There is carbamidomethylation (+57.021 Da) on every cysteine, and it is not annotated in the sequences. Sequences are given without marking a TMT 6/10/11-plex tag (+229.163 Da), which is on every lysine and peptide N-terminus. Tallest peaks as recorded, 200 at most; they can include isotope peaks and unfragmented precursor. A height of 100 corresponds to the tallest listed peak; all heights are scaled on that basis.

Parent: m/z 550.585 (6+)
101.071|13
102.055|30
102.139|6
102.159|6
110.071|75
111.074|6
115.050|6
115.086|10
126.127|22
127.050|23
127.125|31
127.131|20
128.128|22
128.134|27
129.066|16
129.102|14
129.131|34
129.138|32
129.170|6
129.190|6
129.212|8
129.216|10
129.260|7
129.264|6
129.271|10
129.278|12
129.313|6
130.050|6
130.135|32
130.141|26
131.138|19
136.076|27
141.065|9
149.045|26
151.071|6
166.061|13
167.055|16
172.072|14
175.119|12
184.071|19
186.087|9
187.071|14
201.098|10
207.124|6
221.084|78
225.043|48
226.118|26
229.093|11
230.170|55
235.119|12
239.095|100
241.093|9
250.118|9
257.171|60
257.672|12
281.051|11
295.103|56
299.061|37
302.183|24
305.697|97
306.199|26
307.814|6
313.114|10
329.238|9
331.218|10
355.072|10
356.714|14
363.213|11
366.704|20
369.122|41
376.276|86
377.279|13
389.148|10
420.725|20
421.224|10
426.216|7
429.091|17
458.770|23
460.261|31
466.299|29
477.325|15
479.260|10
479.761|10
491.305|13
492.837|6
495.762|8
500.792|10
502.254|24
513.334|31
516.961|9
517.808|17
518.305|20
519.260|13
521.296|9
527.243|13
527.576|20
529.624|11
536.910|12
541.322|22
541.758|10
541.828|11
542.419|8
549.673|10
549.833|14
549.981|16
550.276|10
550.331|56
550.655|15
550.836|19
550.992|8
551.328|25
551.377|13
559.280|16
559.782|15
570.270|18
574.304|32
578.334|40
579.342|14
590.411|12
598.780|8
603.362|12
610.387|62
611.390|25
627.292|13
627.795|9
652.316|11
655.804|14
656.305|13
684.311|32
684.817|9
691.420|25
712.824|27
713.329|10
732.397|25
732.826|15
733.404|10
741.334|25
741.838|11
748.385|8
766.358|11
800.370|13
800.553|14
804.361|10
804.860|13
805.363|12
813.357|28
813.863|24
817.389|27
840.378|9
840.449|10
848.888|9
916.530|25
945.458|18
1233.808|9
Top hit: TENAGDQHGGGGGGGSGAAGGGGGENYDDPHK 99%
Modified residues: only the fixed ones | Theoretical neutral mass: 3297.4673 Da | Backbone bonds with an ion: 24 of 31 | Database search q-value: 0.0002 | Protein: Heterogeneous nuclear ribonucleoprotein L (Hnrnpl, F1LQ48) | Location: 63-94 | Organism: Rattus norvegicus | Measured neutral mass: 3297.466 Da | Residues the ladder does not order: A4-D6, S16-G17, G24-E25
Peak annotations: 305.697 is y3++, 376.276 is y1+, 110.071 is immonium H, 610.387 is y3+, 257.171 is y2++, 230.170 is tag ion, 129.131 is tag reporter, 684.311 is b13++, 130.135 is tag reporter, 574.304 is b3+, 129.138 is tag reporter, 127.125 is tag reporter, 513.334 is y2+, 460.261 is b2+, 102.055 is immonium E, 813.357 is b17++, 817.389 is b6+, 136.076 is immonium Y, 128.134 is tag reporter, 712.824 is b14++, 130.141 is tag reporter, 306.199 is y3++ isotope, 611.390 is y3+ isotope, 741.334 is b15++, 502.254 is y6++, 813.863 is b17++ isotope, 128.128 is tag reporter, 126.127 is tag reporter, 420.725 is y5++, 127.131 is tag reporter, 131.138 is tag reporter, 945.458 is b7+, 570.270 is b9++, 559.280 is y7++, 129.066 is internal AG, 559.782 is y7++ isotope, 732.826 is b15-NH3++, 172.072 is internal GGG, 655.804 is b12++, 187.071 is internal GE, 101.071 is immonium Q, 804.860 is b17-NH3++, 656.305 is b12++ isotope, 627.292 is b11++, 800.370 is b6-NH3+, 377.279 is y1+ isotope, 235.119 is internal PH, 257.672 is y2++ isotope, 805.363 is b17-NH3++ isotope, 652.316 is y9++, 229.093 is internal GGGG, 741.838 is b15++ isotope, 766.358 is y13++, 363.213 is y4++, 804.361 is b17-H2O++, 541.758 is b8++, 840.449 is y5+, 421.224 is y5++ isotope, 331.218 is b1+, 713.329 is b14++ isotope, 684.817 is b13++ isotope, 840.378 is b18-NH3++, 627.795 is b11++ isotope, 848.888 is b18++, 186.087 is internal NA, 598.780 is b10++, 115.050 is internal GG, 207.124 is internal PH-CO, 111.074 is immonium H isotope

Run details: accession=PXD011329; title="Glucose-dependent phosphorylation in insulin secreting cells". The origin of the sample is Rattus norvegicus. The sample: strain: INS-1E; material: cell lysate; medium: Krebs-Ringer bicarbonate HEPES buffer; extract: TiO2 phosphopeptide-enriched; multiplexed conditions: high glucose 16.7 mM and low glucose 2.5 mM at 5, 30 and 60 min. Digestion of the proteins employed trypsin. The measurements were made on LTQ Orbitrap Elite.